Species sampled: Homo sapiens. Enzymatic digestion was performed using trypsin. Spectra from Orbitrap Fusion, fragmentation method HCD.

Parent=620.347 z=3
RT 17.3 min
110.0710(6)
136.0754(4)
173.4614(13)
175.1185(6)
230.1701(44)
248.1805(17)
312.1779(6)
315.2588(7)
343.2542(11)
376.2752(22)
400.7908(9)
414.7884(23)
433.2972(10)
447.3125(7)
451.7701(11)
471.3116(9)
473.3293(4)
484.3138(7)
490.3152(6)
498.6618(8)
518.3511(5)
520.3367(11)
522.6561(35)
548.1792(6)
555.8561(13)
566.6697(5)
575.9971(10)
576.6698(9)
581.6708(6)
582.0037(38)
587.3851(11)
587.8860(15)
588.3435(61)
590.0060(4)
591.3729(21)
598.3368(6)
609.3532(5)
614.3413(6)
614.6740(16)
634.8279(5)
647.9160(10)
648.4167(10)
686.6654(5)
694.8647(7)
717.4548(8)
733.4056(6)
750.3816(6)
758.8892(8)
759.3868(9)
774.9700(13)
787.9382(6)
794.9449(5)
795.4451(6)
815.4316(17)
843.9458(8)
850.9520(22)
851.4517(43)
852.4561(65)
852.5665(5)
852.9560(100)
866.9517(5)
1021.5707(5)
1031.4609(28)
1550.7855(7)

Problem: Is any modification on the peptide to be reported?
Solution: Yes, this peptide carries a TMT 6/10/11-plex tag on the N-terminus, a TMT 6/10/11-plex tag on K3 and carbamidomethylation on C11.

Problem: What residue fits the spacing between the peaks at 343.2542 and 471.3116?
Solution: Spacing 128.0574 -> glutamine (Q), residue mass 128.0586.

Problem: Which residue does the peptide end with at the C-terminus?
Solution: Aspartate (D).

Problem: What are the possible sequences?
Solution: [TMT6plex]-LQK[TMT6plex]PNAAIRDC[Carbamidomethyl]D (confident, 99%)

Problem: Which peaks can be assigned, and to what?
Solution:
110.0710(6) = none
136.0754(4) = none
173.4614(13) = none
175.1185(6) = none
230.1701(44) = intact tag
248.1805(17) = none
312.1779(6) = none
315.2588(7) = a1
343.2542(11) = b1
376.2752(22) = none
400.7908(9) = none
414.7884(23) = b3^2
433.2972(10) = none
447.3125(7) = none
451.7701(11) = none
471.3116(9) = b2
473.3293(4) = none
484.3138(7) = none
490.3152(6) = none
498.6618(8) = none
518.3511(5) = none
520.3367(11) = b5^2
522.6561(35) = none
548.1792(6) = y4-NH3
555.8561(13) = b6^2
566.6697(5) = none
575.9971(10) = none
576.6698(9) = none
581.6708(6) = none
582.0037(38) = none
587.3851(11) = none
587.8860(15) = none
588.3435(61) = none
590.0060(4) = none
591.3729(21) = b7^2
598.3368(6) = none
609.3532(5) = none
614.3413(6) = p-H2O^3
614.6740(16) = p-NH3^3
634.8279(5) = none
647.9160(10) = b8^2
648.4167(10) = b8^2 isotope
686.6654(5) = none
694.8647(7) = y10^2
717.4548(8) = b9-NH3^2
733.4056(6) = none
750.3816(6) = y11-NH3^2
758.8892(8) = y11^2
759.3868(9) = y11^2 isotope
774.9700(13) = b10-NH3^2
787.9382(6) = none
794.9449(5) = none
795.4451(6) = none
815.4316(17) = none
843.9458(8) = none
850.9520(22) = none
851.4517(43) = none
852.4561(65) = none
852.5665(5) = none
852.9560(100) = none
866.9517(5) = none
1021.5707(5) = none
1031.4609(28) = y9
1550.7855(7) = none